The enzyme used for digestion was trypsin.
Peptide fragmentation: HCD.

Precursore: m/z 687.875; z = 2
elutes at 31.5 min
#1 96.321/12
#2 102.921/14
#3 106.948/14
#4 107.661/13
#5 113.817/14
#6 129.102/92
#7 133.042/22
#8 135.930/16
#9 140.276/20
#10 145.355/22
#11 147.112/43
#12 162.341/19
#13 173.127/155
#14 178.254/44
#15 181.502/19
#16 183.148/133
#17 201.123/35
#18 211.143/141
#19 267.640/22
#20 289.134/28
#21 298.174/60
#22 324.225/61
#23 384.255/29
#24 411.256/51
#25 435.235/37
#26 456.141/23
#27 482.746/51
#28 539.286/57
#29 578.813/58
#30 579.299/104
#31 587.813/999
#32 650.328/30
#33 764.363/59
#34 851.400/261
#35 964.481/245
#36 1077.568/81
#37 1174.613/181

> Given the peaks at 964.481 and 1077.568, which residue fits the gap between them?
A difference of 113.087 is observed; it matches leucine or isoleucine (L/I), residue mass 113.084.

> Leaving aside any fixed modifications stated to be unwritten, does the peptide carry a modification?
Yep: carbamidomethylation on C10.

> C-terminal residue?
Lysine (K)

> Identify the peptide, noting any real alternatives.
SLPLLSNTNC[Carbamidomethyl]KK (almost certain, 99%)

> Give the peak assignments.
147.112 → y1
435.235 → y3
650.328 → y5
764.363 → y6
851.400 → y7
964.481 → y8
482.746 → y8 2+
1077.568 → y9
539.286 → y9 2+
1174.613 → y10
587.813 → y10 2+
201.123 → b2
298.174 → b3
411.256 → b4
129.102 → y1-H2O
578.813 → y10-H2O 2+
579.299 → y10-NH3 2+
173.127 → a2
183.148 → internal LP-CO
211.143 → internal LP
324.225 → internal LPL
133.042 → C(cam) immonium

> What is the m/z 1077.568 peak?
m/z 1077.568 is y9: the last 9 residues (LLSNTNCKK), charge 1+.